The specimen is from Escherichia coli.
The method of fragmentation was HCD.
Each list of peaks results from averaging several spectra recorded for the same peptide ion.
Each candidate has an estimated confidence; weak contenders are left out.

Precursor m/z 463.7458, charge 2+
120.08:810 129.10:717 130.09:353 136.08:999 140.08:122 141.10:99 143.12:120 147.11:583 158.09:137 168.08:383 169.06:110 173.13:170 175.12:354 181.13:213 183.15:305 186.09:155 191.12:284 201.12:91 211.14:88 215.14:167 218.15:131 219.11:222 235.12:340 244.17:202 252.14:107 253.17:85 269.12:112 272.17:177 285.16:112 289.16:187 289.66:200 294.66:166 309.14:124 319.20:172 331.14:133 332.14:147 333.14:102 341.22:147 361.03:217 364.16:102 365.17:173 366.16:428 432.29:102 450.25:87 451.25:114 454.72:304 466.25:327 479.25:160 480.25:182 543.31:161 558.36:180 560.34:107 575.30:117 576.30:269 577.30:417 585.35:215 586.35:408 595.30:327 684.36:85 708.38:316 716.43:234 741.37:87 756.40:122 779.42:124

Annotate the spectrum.
175.12 -> y1+ +R, 272.17 -> y2+ +P, 466.25 -> y4+ +GH, 595.30 -> y5+ +E, 708.38 -> y6+ +L, 779.42 -> y7+ +A, 219.11 -> b2+ +FA, 158.09 -> y1-NH3+, 191.12 -> a2+, 120.08 -> F immonium

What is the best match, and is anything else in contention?
FALEGHPR - confident